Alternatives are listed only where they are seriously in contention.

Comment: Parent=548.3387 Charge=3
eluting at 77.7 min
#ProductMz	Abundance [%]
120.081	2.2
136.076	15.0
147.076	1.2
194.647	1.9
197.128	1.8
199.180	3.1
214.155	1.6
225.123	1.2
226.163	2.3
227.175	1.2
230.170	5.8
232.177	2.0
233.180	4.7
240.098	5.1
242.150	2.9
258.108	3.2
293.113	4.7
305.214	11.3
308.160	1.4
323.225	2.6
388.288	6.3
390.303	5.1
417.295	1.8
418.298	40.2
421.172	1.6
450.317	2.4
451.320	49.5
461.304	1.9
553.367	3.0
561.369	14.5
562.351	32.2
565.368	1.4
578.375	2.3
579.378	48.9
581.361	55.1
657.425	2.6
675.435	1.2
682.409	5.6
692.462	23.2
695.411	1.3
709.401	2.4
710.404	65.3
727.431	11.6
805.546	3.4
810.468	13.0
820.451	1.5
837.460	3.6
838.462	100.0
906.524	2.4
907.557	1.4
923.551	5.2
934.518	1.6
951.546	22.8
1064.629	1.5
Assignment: [TMTpro]-LYEQLLQK[TMTpro]
Confidence: 0.99
PTMs: a TMTpro tag on the N-terminus and a TMTpro tag on K8 | Elemental formula: C64[13C]14H129N13[15N]4O20 | Theoretical neutral mass: 1641.9951 Da | Share of listed intensity explained: 89% | Source protein: DDHD domain containing 1 (Ddhd1, A0A8I5ZSB2) | Residues: 572-579 | Organism: Rattus norvegicus | Precursor neutral mass: 1641.994 Da | Stretches of unproven order: none
Peak labels:
* 136.076 = Y immonium
* 199.180 = internal LL-CO
* 214.155 = internal QL-CO
* 226.163 = y(1)++
* 227.175 = internal LL
* 240.098 = internal EQ-H2O
* 242.150 = internal QL
* 258.108 = internal EQ
* 293.113 = internal YE
* 305.214 = tag ion
* 390.303 = a(1)
* 418.298 = b(1)
* 421.172 = internal YEQ
* 451.320 = y(1)
* 553.367 = a(2)
* 561.369 = y(2)-H2O
* 562.351 = y(2)-NH3
* 579.378 = y(2)
* 581.361 = b(2)
* 675.435 = y(3)-NH3
* 682.409 = a(3)
* 692.462 = y(3)
* 710.404 = b(3)
* 805.546 = y(4)
* 810.468 = a(4)
* 820.451 = b(4)-H2O
* 838.462 = b(4)
* 923.551 = a(5)
* 934.518 = b(5)-NH3
* 951.546 = b(5)
* 1064.629 = b(6)

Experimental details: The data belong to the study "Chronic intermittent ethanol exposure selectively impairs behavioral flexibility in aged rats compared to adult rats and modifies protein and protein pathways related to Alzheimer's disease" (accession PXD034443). Taxon: Rattus norvegicus. Sample details: material: hippocampus; time: aged (70 weeks old at start); tmt mix: ethanol gavage and water gavage rats; fraction: 14. Digestion: trypsin. The instrument was Q Exactive HF.